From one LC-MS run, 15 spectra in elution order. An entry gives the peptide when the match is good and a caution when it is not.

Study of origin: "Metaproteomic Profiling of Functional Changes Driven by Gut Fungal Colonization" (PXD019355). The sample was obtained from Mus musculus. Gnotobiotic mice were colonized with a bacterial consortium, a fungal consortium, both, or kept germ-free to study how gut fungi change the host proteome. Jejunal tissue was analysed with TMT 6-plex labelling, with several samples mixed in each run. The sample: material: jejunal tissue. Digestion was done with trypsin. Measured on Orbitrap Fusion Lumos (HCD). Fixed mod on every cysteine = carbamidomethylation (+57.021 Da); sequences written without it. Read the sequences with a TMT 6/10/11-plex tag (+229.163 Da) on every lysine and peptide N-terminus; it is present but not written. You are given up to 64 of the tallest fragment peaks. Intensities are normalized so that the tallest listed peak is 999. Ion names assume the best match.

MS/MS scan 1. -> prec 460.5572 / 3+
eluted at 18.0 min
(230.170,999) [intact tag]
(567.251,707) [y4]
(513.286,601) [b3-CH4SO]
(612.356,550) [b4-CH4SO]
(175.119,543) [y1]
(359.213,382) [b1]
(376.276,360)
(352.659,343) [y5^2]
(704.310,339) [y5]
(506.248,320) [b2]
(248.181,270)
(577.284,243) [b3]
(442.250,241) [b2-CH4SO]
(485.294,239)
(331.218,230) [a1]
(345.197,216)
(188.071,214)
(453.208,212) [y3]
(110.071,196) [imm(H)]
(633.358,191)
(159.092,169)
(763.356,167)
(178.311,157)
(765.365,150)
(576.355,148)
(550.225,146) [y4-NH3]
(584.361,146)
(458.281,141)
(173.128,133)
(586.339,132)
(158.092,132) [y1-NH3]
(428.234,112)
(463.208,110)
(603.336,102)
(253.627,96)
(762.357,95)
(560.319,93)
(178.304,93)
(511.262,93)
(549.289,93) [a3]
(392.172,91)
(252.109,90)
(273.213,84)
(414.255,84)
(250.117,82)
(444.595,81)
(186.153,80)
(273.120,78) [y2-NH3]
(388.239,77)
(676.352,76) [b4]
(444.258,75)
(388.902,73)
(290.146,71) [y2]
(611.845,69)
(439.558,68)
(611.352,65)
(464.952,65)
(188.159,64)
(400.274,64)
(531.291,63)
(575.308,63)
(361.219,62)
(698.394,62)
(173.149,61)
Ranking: {"EM(+15.99)AVHNYDR": "very high"}
PTMs: oxidation on M2
Precursor error: -0.3 ppm
Cleavages seen: 8 of 8
From protein: Microsomal triglyceride transfer protein large subunit (Mttp, O08601)
Location: 598-606
Residues the ladder does not order: none

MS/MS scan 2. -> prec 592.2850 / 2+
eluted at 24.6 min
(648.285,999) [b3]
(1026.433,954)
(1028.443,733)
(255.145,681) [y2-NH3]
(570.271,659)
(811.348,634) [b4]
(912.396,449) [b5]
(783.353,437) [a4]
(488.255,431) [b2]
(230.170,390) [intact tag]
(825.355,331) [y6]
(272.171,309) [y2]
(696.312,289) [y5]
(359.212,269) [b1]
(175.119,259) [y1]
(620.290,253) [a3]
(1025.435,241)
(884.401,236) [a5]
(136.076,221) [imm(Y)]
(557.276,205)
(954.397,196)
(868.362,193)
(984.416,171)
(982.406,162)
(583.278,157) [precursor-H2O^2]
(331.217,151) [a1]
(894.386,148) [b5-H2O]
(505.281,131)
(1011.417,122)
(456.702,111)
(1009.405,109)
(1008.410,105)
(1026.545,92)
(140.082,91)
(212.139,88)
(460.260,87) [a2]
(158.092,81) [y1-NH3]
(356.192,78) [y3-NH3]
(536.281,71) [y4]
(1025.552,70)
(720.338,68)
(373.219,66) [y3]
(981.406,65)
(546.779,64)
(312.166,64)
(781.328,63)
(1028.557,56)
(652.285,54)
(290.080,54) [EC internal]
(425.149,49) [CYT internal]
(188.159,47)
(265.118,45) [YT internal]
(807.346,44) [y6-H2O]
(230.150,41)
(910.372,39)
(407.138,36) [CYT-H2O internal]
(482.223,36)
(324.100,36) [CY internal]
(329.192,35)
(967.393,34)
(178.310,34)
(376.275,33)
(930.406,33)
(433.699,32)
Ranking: {"EECYTPR": "very high"}
PTMs: only the fixed ones
Precursor error: +1.0 ppm
Cleavages seen: 6 of 6
From protein: Sodium/glucose cotransporter 1 (Slc5a1, Q8C3K6)
Location: 253-259
Residues the ladder does not order: none

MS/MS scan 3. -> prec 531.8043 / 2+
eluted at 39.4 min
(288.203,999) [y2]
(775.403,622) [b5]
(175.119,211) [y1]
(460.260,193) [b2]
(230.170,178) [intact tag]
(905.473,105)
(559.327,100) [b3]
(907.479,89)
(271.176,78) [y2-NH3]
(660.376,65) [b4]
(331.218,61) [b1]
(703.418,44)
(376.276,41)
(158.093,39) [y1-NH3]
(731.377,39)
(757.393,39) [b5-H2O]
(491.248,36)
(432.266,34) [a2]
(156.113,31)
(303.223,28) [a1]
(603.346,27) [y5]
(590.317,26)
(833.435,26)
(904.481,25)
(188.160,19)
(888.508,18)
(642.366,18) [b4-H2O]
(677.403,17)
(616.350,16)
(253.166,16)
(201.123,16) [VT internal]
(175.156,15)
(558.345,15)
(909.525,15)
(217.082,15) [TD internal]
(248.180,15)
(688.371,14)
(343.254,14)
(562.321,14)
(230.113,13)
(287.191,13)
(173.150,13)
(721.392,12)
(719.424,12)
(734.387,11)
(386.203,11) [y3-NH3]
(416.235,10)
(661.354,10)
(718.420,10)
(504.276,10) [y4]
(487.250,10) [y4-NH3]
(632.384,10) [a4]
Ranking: {"TEVTDLR": "very high"}
PTMs: only the fixed ones
Precursor error: +1.9 ppm
Cleavages seen: 6 of 6
From protein: Keratin, type I cytoskeletal 19 (Krt19, P19001)
Location: 297-303
Residues the ladder does not order: none

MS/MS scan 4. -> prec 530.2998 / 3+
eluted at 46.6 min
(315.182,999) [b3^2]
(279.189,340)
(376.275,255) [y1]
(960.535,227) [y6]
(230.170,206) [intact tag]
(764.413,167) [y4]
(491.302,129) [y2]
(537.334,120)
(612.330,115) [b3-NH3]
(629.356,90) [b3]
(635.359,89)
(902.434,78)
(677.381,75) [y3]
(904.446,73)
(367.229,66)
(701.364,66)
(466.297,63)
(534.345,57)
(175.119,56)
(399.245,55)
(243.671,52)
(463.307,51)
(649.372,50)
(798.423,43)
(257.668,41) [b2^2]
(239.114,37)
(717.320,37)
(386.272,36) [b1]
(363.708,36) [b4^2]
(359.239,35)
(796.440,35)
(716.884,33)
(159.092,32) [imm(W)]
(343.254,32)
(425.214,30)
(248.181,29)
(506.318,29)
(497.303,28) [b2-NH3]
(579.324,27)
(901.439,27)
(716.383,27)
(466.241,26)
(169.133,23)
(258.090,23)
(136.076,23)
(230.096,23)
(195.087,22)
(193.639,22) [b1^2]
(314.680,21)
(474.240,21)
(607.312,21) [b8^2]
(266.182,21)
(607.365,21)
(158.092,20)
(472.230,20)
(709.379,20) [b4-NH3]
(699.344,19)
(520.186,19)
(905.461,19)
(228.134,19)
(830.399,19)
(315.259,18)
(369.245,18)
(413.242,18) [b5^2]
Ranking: {"RQDPVSWDK": "very high"}
PTMs: only the fixed ones
Precursor error: +0.1 ppm
Cleavages seen: 8 of 8
From protein: Sucrase-isomaltase, intestinal (Mgam, A0A571BF69)
Location: 1565-1573
Residues the ladder does not order: none

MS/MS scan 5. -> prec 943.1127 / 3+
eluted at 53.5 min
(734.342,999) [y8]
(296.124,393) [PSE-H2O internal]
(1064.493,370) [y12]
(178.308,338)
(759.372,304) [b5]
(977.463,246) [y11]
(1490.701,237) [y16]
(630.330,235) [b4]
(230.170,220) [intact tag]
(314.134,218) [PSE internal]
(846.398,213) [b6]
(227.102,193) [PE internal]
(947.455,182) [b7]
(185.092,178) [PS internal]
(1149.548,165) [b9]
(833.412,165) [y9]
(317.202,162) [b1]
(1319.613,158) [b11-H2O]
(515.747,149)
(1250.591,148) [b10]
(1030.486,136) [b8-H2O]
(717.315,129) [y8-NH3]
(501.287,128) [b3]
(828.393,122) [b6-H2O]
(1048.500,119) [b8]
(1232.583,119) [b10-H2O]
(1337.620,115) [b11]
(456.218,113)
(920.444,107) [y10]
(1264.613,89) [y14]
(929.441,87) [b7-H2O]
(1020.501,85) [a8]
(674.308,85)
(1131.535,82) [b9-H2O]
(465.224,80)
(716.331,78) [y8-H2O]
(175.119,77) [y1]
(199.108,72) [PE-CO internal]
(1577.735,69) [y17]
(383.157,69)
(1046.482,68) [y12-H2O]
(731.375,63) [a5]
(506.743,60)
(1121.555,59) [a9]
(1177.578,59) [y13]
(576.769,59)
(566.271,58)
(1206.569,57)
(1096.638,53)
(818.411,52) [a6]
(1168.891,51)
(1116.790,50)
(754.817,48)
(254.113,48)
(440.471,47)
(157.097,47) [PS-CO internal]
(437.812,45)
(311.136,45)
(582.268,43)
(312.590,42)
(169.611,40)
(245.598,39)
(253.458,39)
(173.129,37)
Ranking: {"SPSEESTTTTSPESISGSVPSSGSSGR": "very high"}
PTMs: only the fixed ones
Precursor error: -1.5 ppm
Cleavages seen: 18 of 26
From protein: UV excision repair protein RAD23 homolog A (Rad23a, P54726)
Location: 123-149
Residues the ladder does not order: P2-S3, P12-E13, P20-G26

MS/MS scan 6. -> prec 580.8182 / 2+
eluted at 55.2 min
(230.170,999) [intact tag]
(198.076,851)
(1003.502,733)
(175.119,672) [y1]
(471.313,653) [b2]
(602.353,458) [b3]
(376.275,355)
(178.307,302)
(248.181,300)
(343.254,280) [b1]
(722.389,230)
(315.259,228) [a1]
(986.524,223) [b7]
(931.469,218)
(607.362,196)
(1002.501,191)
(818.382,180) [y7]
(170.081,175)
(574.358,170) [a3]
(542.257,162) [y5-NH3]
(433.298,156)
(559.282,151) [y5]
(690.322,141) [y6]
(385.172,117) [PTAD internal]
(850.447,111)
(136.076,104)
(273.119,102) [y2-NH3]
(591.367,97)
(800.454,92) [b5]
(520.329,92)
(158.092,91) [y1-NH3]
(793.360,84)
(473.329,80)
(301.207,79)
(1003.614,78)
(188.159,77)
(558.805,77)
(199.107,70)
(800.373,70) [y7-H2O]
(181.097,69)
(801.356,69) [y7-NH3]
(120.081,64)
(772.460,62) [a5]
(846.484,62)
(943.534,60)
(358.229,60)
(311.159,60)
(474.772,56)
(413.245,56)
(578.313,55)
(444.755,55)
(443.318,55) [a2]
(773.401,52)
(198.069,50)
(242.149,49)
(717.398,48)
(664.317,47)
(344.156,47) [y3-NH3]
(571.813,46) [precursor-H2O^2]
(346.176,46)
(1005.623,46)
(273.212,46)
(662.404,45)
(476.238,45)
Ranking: {"LQMPTADR": "very high"}
PTMs: only the fixed ones
Precursor error: -0.3 ppm
Cleavages seen: 5 of 7
From protein: Caspase-1 (Casp1, P29452)
Location: 382-389
Residues the ladder does not order: P4-T5, A6-D7

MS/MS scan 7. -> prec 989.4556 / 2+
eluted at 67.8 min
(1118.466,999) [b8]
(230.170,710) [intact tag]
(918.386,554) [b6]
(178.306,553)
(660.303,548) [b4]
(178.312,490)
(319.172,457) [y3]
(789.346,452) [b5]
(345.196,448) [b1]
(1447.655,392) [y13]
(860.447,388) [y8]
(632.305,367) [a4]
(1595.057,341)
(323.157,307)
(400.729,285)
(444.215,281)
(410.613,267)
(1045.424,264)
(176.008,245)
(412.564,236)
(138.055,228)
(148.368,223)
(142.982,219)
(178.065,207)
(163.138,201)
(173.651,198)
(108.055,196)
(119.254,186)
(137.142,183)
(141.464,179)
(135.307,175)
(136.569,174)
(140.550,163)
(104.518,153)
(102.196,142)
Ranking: {"DEGEEEAEVELAESGR": "high"}
PTMs: only the fixed ones
Precursor error: -2.4 ppm
Cleavages seen: 7 of 15
From protein: Myosin-14 (Myh14, Q6URW6)
Location: 68-83
Residues the ladder does not order: E2-G3, A7-E8, V9-E13, S14-R16

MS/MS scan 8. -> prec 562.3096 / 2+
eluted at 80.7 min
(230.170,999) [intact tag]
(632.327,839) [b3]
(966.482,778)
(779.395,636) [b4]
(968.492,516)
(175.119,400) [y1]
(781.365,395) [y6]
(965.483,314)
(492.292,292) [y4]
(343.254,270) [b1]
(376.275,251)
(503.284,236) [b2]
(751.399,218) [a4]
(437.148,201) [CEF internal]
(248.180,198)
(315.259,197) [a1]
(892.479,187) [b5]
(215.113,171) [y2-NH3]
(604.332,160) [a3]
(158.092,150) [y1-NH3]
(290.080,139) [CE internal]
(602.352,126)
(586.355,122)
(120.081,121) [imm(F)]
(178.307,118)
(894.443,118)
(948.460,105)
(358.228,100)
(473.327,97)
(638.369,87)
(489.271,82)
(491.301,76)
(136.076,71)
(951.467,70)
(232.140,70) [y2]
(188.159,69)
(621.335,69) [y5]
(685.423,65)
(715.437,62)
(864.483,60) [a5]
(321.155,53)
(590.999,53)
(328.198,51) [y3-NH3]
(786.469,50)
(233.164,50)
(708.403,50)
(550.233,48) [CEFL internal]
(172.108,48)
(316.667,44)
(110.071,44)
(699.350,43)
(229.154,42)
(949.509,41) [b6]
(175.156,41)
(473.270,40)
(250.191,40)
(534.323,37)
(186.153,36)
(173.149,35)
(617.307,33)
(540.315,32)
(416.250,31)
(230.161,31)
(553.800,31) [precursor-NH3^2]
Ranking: {"ICEFLGR": "moderate"}

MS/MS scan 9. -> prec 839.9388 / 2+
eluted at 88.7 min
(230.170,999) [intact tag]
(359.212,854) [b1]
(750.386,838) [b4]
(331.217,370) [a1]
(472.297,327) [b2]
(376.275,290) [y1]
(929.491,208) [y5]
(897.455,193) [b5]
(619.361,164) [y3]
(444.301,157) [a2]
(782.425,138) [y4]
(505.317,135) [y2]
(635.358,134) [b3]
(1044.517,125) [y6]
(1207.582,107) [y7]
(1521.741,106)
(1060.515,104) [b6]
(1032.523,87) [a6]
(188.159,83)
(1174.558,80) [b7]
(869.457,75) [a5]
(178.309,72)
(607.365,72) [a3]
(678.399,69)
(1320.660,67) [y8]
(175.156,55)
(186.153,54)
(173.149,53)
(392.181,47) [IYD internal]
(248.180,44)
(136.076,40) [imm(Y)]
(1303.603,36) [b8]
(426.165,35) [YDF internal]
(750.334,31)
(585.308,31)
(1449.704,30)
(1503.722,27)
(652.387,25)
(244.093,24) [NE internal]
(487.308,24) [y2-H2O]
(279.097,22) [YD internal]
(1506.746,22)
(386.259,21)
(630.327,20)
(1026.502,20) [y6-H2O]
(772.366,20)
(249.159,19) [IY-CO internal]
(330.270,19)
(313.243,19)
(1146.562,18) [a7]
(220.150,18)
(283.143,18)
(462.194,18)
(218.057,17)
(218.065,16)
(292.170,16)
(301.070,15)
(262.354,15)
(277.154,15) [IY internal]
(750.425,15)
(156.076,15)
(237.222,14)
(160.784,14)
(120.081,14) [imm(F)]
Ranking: {"EIYDFYNEK": "very high"}
PTMs: only the fixed ones
Precursor error: -1.5 ppm
Cleavages seen: 8 of 8
From protein: Sucrase-isomaltase, intestinal (Sis, F8VQM5)
Location: 1368-1376
Residues the ladder does not order: none

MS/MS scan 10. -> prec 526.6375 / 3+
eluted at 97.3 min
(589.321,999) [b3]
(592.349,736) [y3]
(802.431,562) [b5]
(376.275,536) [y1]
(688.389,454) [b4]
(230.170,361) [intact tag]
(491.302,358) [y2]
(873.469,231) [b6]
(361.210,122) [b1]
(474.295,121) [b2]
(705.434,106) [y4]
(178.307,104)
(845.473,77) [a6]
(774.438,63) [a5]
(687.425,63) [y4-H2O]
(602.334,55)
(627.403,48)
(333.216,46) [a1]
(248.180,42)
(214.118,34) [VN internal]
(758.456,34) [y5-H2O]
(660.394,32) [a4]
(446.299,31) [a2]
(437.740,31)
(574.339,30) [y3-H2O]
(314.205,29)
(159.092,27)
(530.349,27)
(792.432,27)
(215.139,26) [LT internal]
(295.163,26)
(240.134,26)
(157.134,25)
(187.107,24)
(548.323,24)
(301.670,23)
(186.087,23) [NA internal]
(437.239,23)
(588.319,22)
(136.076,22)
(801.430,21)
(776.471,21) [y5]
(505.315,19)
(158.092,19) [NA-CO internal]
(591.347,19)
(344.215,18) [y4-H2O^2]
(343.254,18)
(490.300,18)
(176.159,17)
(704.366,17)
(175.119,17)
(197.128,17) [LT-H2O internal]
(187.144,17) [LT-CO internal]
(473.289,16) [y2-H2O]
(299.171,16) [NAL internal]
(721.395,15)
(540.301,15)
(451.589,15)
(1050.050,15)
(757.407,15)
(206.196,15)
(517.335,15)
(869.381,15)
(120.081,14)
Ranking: {"MIDVNALTDK": "very high"}
PTMs: only the fixed ones
Precursor error: +0.4 ppm
Cleavages seen: 9 of 9
From protein: Xaa-Pro aminopeptidase 1 (Xpnpep1, Q6P1B1)
Location: 571-580
Residues the ladder does not order: none

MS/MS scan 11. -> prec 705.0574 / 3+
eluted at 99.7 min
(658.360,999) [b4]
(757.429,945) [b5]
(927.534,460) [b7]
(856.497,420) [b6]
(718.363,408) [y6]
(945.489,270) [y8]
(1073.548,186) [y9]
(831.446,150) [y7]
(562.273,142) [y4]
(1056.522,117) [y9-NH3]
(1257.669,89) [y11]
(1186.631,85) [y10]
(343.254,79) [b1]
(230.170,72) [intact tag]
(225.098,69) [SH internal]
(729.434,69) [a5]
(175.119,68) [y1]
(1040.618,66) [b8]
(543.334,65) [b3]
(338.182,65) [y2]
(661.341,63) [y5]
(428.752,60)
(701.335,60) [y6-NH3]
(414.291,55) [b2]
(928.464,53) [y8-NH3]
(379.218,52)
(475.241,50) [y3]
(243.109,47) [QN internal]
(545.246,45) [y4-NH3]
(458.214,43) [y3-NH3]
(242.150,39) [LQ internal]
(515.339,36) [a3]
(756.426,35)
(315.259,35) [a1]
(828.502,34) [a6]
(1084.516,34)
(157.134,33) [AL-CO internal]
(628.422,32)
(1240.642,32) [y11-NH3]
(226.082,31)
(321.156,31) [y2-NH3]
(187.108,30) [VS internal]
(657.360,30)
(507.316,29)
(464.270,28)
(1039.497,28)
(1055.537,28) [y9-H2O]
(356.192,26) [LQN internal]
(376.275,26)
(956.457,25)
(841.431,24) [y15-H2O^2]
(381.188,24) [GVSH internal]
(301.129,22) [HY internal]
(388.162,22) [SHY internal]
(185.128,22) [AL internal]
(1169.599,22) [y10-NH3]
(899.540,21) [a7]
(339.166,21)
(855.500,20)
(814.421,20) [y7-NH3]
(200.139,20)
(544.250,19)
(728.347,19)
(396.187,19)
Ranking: {"IAEDVVALQNLGVSHYR": "very high"}
PTMs: only the fixed ones
Precursor error: -1.3 ppm
Cleavages seen: 16 of 16
From protein: Lactase/phlorizin hydrolase (Lct, F8VPT3)
Location: 1436-1452
Residues the ladder does not order: none

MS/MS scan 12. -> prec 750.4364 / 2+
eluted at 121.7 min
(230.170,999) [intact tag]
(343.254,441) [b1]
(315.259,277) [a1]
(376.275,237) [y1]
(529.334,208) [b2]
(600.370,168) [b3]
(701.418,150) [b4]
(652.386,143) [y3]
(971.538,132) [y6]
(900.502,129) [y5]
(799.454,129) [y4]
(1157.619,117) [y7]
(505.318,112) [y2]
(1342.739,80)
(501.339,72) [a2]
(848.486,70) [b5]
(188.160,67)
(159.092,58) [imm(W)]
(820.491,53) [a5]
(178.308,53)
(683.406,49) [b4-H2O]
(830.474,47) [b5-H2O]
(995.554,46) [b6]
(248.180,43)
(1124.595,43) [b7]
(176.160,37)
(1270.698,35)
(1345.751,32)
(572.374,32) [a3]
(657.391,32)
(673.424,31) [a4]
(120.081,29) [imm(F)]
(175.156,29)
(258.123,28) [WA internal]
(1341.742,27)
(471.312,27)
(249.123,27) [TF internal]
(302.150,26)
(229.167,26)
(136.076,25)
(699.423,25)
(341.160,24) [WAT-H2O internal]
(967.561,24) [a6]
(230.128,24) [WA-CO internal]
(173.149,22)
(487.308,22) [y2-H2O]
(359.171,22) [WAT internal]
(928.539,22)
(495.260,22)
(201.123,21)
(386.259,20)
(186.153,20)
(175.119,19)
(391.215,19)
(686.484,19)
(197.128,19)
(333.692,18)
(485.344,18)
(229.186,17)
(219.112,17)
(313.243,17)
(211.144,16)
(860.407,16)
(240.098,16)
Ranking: {"LWATFFEK": "very high"}
PTMs: only the fixed ones
Precursor error: -0.5 ppm
Cleavages seen: 7 of 7
From protein: Aldo-keto reductase family 1 member B7 (Akr1b7, P21300)
Location: 79-86
Residues the ladder does not order: none

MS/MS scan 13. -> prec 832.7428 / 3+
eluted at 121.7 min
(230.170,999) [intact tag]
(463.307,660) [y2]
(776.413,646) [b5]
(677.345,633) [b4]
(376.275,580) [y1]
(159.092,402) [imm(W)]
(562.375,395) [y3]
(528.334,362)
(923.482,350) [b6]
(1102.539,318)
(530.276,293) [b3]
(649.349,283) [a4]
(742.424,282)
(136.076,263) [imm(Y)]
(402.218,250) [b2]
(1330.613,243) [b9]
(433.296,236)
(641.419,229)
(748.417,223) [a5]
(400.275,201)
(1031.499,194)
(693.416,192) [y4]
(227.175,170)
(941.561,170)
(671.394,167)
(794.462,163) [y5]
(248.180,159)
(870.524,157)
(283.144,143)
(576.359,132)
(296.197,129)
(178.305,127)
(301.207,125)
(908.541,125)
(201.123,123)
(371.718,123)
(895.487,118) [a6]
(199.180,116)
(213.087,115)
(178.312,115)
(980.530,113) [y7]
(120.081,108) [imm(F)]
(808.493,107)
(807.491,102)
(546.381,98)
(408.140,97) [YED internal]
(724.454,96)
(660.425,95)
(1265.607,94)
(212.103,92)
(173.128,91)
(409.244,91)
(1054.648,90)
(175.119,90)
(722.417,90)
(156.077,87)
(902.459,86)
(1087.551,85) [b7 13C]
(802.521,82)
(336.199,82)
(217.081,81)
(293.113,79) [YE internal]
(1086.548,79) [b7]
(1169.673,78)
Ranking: {"GDQFVFYEDWGETMVSK": "very high"}
PTMs: only the fixed ones
Precursor error: -0.8 ppm
Cleavages seen: 13 of 16
From protein: Acylamino-acid-releasing enzyme (Apeh, Q8R146)
Location: 203-219
Residues the ladder does not order: G1-D2, E8-D9, G11-E12

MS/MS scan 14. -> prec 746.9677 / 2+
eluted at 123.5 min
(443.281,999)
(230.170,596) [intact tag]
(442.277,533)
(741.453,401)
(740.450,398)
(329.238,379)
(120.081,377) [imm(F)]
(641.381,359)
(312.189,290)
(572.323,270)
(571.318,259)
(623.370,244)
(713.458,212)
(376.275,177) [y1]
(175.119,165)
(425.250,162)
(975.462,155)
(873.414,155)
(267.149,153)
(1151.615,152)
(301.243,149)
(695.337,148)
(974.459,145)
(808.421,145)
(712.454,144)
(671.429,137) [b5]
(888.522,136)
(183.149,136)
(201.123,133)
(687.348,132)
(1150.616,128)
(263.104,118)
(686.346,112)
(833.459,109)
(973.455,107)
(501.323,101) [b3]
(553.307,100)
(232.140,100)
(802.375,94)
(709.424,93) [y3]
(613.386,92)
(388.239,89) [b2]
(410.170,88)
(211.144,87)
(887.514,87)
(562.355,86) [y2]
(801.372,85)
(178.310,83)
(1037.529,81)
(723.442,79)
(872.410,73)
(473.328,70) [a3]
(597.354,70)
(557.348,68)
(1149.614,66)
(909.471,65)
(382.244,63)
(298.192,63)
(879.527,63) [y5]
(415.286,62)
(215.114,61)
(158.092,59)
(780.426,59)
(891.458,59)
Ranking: {"TGLLGIFWK": "high"}
PTMs: only the fixed ones
Precursor error: -0.7 ppm
Cleavages seen: 7 of 8
From protein: Protein kish-A (Tmem167a, Q9CR64)
Location: 37-45
Residues the ladder does not order: T1-G2
Likely interfering peptide: VNPTVFFDITADDEPLGR, charge 3, m/z 745.72; its peaks: y1 = 175.12 | y2 = 232.14 | y4 = 442.28 | b2 = 443.28 | y5 = 571.32 | b4 = 641.38 | y6 = 686.35 | b5 = 740.45 | y7 = 801.37 | y8 = 872.41 | b6 = 887.51 | y9 = 973.46 | b8 = 1149.61

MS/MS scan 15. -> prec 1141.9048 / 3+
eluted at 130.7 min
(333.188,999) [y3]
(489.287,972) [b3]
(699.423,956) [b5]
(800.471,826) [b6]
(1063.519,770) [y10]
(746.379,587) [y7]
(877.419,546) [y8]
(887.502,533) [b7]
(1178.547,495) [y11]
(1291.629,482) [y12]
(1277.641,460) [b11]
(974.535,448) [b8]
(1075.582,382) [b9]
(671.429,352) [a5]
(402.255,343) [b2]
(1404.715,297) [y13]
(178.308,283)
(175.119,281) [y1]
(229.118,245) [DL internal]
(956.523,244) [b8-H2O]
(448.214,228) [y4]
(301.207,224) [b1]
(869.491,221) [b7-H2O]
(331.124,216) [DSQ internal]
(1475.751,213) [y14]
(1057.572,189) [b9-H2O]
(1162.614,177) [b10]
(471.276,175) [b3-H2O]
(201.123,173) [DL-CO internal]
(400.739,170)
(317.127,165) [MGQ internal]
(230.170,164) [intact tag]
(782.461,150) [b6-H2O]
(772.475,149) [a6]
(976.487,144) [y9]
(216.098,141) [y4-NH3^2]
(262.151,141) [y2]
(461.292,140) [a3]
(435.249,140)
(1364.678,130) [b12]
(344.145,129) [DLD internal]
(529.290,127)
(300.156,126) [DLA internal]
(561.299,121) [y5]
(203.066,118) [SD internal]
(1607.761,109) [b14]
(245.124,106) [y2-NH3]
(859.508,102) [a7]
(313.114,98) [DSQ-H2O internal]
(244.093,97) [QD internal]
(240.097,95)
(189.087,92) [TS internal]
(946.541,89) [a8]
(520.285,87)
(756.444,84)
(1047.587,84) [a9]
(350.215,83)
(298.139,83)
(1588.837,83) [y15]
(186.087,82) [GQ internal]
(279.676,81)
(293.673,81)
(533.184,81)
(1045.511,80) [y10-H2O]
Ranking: {"ATSPLTSSTSDSQDLDLAILDSVMGQLDASR": "very high"}
PTMs: only the fixed ones
Precursor error: +0.0 ppm
Cleavages seen: 26 of 30
From protein: Aminopeptidase NAALADL1 (Naaladl1, Q7M758)
Location: 31-61
Residues the ladder does not order: P4-L5, Q13-D14, L15-D16, G25-Q26